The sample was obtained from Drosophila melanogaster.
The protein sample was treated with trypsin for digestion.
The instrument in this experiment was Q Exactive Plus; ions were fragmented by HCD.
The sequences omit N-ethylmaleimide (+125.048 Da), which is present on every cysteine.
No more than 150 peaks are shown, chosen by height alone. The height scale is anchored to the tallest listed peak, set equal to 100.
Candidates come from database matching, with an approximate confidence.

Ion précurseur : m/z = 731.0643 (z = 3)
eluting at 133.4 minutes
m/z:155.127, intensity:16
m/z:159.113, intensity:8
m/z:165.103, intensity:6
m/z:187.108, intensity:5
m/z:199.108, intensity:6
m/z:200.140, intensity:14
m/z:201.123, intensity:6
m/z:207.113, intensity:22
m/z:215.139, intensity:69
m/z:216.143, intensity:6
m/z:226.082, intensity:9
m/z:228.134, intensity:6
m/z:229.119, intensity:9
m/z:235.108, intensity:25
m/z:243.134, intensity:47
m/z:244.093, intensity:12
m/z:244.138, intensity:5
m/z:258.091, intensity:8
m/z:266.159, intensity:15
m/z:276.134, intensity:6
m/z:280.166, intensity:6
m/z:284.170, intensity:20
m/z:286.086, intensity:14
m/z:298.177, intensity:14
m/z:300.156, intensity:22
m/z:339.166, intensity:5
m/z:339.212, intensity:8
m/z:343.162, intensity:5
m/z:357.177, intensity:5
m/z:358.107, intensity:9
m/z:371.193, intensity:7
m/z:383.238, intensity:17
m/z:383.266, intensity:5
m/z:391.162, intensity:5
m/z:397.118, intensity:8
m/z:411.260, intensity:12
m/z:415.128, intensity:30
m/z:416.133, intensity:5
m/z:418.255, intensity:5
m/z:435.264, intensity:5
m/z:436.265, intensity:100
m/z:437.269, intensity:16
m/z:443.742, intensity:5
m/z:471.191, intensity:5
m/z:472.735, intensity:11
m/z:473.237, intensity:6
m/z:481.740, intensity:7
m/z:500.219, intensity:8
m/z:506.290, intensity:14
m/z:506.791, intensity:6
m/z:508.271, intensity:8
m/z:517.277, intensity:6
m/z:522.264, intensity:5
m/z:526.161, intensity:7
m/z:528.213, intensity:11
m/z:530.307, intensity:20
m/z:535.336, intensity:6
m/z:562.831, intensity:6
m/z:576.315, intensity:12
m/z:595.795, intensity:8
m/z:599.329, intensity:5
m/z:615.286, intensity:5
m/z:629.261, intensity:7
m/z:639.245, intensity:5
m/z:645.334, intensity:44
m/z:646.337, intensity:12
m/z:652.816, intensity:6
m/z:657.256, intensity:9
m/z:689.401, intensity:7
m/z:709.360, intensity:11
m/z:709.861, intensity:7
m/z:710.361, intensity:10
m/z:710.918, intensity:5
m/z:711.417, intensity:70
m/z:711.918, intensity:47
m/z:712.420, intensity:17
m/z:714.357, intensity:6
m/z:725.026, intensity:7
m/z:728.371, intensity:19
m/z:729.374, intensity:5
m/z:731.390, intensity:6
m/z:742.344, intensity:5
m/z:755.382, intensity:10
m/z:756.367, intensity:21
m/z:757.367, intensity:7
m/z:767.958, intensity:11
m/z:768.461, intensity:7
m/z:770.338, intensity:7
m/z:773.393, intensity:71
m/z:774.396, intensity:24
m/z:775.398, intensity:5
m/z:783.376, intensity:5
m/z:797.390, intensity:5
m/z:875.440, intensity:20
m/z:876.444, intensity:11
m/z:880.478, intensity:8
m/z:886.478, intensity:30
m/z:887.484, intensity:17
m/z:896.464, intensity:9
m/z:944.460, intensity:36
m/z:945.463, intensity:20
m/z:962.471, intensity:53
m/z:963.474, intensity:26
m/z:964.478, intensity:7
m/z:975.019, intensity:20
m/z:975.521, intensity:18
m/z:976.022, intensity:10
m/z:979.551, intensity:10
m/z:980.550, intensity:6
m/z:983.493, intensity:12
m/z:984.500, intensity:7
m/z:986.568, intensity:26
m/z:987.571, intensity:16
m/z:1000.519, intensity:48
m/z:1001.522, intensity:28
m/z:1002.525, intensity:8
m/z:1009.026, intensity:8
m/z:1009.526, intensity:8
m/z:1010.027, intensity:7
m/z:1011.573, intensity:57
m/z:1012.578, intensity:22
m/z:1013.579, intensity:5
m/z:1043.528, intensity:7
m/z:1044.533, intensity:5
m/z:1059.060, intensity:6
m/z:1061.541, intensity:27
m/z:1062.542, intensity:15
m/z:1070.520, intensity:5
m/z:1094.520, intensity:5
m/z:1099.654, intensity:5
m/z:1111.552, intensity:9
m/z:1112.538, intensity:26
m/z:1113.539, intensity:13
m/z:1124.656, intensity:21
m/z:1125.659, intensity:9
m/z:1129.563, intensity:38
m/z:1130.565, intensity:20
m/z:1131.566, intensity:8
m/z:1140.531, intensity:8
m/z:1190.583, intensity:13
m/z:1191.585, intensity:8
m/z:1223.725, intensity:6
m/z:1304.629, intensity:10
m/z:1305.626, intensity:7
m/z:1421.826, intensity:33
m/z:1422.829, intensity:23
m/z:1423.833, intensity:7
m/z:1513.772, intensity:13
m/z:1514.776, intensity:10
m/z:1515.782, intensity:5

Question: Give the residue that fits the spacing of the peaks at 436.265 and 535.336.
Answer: A difference of 99.071 is observed; it matches valine (V), residue mass 99.068.

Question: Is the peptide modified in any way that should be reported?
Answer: Yes, record a heavy SILAC label on K19.

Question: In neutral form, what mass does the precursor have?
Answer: Result 2190.171 Da; calc: (m/z − 1.00728) × 3.

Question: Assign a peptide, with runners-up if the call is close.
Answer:
#1 LEGCELPTVLPEHLVPPSK(+8), probable, 90%

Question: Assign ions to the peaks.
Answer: 155.127 y_1; 339.212 y_3; 436.265 y_4; 535.336 y_5; 1011.573 y_9; 506.290 y_9²⁺; 1124.656 y_10; 562.831 y_10²⁺; 1223.725 y_11; 1421.826 y_13; 711.417 y_13²⁺; 767.958 y_14²⁺; 975.019 y_17²⁺; 243.134 b_2; 300.156 b_3; 528.213 b_4; 657.256 b_5; 770.338 b_6; 418.255 y_4-H2O; 639.245 b_5-H2O; 215.139 a_2; 500.219 a_4; 629.261 a_5; 742.344 a_6; 280.166 internal-PTV-H2O; 298.177 internal-PTV; 397.118 internal-EGC-H2O; 411.260 internal-LPTV; 415.128 internal-EGC; 471.191 internal-CEL; 576.315 internal-PEHLV; 216.143 a_2 13C; 244.138 b_2 13C; 416.133 internal-EGC 13C; 437.269 y_4 13C; 506.791 y_9²⁺ 13C; 711.918 y_13²⁺ 13C; 712.420 y_13²⁺ 13C2; 768.461 y_14²⁺ 13C; 975.521 y_17²⁺ 13C; 976.022 y_17²⁺ 13C2; 1012.578 y_9 13C; 1013.579 y_9 13C2; 1125.659 y_10 13C; 1422.829 y_13 13C; 1423.833 y_13 13C2

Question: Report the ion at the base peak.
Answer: m/z: 436.265 | Ion: y_4 | Description: the last 4 residues (PPSK), charge 1+